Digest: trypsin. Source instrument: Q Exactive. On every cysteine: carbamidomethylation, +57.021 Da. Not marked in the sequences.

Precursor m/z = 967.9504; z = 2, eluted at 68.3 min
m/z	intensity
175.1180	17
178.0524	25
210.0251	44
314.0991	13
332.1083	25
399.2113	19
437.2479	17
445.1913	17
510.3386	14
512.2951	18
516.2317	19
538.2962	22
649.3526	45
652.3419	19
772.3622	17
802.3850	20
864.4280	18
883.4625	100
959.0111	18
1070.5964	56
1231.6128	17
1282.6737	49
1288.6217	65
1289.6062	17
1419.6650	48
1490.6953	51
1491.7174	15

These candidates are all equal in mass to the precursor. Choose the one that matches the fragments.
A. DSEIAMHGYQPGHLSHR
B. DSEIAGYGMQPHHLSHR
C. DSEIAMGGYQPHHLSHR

Option: C; peptide: DSEIAMGGYQPHHLSHR. Matched b and y ions: 11 for A, 11 for B and 13 for C.

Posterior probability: 99%
Peaks accounted for:
175.12,y1
399.21,y3
512.30,y4
649.35,y5
883.46,y7
1231.61,y10
1288.62,y11
1419.67,y12
1490.70,y13
802.39,y14^2+
332.11,b3
445.19,b4
516.23,b5
314.10,b3-18